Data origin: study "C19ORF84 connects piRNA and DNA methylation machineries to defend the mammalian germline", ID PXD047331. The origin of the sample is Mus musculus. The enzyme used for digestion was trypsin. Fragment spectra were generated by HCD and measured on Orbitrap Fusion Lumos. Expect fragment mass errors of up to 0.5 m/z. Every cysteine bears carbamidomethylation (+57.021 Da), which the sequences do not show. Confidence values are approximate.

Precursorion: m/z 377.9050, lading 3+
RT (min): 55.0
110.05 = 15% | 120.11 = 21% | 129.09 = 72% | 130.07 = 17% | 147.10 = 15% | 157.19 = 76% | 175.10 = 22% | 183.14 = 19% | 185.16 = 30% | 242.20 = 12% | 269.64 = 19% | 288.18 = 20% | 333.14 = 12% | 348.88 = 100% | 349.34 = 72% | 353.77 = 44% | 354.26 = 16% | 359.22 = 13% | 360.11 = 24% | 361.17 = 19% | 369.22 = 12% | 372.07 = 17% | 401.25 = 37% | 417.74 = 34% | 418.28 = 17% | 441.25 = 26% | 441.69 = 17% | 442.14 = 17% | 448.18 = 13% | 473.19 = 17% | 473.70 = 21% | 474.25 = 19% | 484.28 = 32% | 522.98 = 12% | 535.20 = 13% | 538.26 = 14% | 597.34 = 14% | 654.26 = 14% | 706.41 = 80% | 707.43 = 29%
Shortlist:
#1 SPLKPAHLLR: almost certain
Modifications: none | Backbone bonds with an ion: 8 of 9 | Residues whose order the peaks leave open: P5-A6
Interpreted peaks:
m/z 110.05: imm H
m/z 157.19: y1-H2O or a2
m/z 175.10: y1
m/z 185.16: b2
m/z 269.64: y4²⁺
m/z 288.18: y2
m/z 348.88: y9³⁺
m/z 353.77: y6²⁺
m/z 372.07: p-H2O³⁺
m/z 401.25: y3
m/z 417.74: y7²⁺
m/z 474.25: y8²⁺
m/z 522.98: y9²⁺
m/z 538.26: y4
m/z 706.41: y6
m/z 707.43: y6+i